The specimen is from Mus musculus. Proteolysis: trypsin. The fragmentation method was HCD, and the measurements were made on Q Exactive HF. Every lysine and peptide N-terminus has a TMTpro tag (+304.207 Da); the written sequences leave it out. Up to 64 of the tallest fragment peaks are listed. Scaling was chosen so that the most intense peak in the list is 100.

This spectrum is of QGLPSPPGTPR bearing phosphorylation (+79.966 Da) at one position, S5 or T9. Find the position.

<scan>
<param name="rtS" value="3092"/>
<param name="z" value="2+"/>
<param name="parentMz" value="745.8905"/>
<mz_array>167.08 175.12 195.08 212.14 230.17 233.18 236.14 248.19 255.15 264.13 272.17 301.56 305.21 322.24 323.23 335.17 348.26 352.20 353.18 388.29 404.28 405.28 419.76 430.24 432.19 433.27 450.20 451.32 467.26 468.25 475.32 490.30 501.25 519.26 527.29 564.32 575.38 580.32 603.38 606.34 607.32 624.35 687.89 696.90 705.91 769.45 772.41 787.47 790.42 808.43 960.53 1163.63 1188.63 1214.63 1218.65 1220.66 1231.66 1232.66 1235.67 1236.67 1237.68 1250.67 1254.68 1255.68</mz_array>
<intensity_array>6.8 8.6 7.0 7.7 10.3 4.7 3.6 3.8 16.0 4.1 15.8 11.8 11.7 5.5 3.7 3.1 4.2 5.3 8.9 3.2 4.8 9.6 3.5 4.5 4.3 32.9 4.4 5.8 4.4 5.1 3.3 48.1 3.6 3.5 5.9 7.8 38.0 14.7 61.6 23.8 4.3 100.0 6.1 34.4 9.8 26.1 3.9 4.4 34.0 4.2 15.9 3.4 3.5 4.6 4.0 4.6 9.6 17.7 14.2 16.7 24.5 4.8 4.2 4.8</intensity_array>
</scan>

Assigned site S5: QGLPS(ph)PPGTPR. y4 at 430.24, y5 at 527.29 and y6 at 624.35: consistent with S5, not with T9.

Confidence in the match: 99%
Matched peaks: 175.12 is y1, 255.15 is y2-NH3, 272.17 is y2, 305.21 is tag ion, 353.18 is int. PPGT, 405.28 is a1, 430.24 is y4, 433.27 is b1, 490.30 is b2, 501.25 is y9^2+, 527.29 is y5, 575.38 is a3, 603.38 is b3, 606.34 is y6-H2O, 607.32 is y6-NH3, 624.35 is y6, 696.90 is parent-H3PO4^2+, 769.45 is b5-H3PO4, 790.42 is y8-H3PO4, 960.53 is y10-H3PO4